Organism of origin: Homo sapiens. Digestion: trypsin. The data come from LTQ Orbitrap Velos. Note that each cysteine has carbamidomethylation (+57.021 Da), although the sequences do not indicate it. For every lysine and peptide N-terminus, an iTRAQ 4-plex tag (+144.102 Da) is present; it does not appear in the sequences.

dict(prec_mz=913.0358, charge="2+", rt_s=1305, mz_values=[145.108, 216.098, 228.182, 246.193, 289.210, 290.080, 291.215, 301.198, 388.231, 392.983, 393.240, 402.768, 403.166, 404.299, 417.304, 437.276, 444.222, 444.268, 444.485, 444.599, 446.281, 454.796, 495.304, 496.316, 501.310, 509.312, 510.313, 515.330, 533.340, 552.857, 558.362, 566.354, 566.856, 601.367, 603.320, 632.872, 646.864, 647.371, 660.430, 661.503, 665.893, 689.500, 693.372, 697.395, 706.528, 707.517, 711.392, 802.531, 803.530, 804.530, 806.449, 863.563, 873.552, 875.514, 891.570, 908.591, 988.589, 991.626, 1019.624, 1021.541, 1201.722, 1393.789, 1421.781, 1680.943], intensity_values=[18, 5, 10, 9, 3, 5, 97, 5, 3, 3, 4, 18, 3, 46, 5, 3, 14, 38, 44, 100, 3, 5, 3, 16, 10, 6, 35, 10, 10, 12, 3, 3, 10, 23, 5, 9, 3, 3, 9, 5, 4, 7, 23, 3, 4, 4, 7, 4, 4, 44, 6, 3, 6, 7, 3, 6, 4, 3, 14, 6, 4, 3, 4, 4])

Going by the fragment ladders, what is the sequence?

Precursor m/z 913.0358 at 2+ works out to 1824.057 Da neutral mass.

The y-ion series, read from the C-terminus, with a start of 19.018 (water plus a proton):
y1 291.215: +272.197 = K(+144.10)
y2 404.299: +113.084 = L/I
y3 533.340: +129.041 = E
y4 693.372: +160.032 = C(+57.02)
y5 806.449: +113.077 = L/I
y7 1021.541: +215.092 = tentatively N + T, or Q + S, order unknown
Beyond the last y ion, up to the whole peptide (MH+): 803.52 = a gap, not read here

b series (read from the N-terminus; start 1.007, a proton):
b1 417.304: +416.297 = K(+144.10) with the terminal +144.10
b2 689.500: +272.196 = K(+144.10)
b3 804.530: +115.030 = D
b4 891.570: +87.040 = S
b5 1019.624: +128.054 = Q
b ion 1421.781: +402.157 = a gap, not read here
What remains between the final b ion and the whole peptide (MH+, less water)? 385.27 = tentatively K(+144.10) + L/I, order unknown

The peptide comes out as KKDSQICELK, calculated mass 1824.063 Da. The steps do not tell L from I, so the letters chosen there are not shown by the ladders.

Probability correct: 99%
Explained peaks:
145.108 intact tag
216.098 internal SQ
290.080 internal CE
291.215 y1
388.231 internal KD
403.166 internal ICE
404.299 y2
417.304 b1
501.310 b5-H2O++
510.313 b5++
515.330 y3-H2O
533.340 y3
566.856 b6++
603.320 internal KDSQ
646.864 b7++
647.371 b7++ isotope
661.503 a2
689.500 b2
693.372 y4
711.392 b8++
804.530 b3
806.449 y5
863.563 a4
873.552 b4-H2O
891.570 b4
991.626 a5
1019.624 b5
1021.541 y7
1393.789 a8
1421.781 b8